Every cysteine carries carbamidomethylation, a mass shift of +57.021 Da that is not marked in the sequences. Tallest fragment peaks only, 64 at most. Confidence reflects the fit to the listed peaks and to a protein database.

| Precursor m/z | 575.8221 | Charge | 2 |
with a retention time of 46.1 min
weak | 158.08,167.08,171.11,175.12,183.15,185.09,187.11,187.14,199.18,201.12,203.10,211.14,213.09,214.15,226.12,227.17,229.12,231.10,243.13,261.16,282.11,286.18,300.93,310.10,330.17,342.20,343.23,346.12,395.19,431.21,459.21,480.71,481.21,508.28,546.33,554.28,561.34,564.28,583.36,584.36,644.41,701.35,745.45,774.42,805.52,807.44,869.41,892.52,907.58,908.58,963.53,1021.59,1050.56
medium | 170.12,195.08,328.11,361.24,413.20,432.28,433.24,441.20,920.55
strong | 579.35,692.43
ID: ETDLLFAK[hydroxyisobutyryl]K
ID confidence: probable
Explained intensity: 69%
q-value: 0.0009
Order not fixed by the main ion series: K8-K9
Marked peaks:
| m/z | ion |
|---|---|
| 199.18 | int LL-28 |
| 201.12 | int DL-28 |
| 203.10 | a2 |
| 213.09 | b2-18 |
| 227.17 | int LL |
| 229.12 | int DL |
| 231.10 | b2 |
| 261.16 | int LF |
| 286.18 | int AK[hydroxyisobutyryl] |
| 328.11 | b3-18 |
| 330.17 | int TDL |
| 342.20 | int DLL |
| 343.23 | y2-18 |
| 346.12 | b3 |
| 361.24 | y2 |
| 431.21 | a4 |
| 432.28 | y3 |
| 433.24 | int FAK[hydroxyisobutyryl] |
| 441.20 | b4-18 |
| 459.21 | b4 |
| 546.33 | int LFAK[hydroxyisobutyryl] |
| 554.28 | b5-18 |
| 561.34 | y4-18 |
| 579.35 | y4 |
| 692.43 | y5 |
| 701.35 | b6-18 |
| 805.52 | y6 |
| 920.55 | y7 |
| 1021.59 | y8 |

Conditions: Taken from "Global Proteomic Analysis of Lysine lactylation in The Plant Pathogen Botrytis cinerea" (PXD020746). Experimental condition: organism: Botrytis cinerea; strain: B05.10; material: mycelium; genotype: wild type; medium: YEPD; extract: anti-lactyllysine enriched tryptic peptides. Protease used: trypsin. Note that the data were acquired on Q Exactive HF with HCD fragmentation.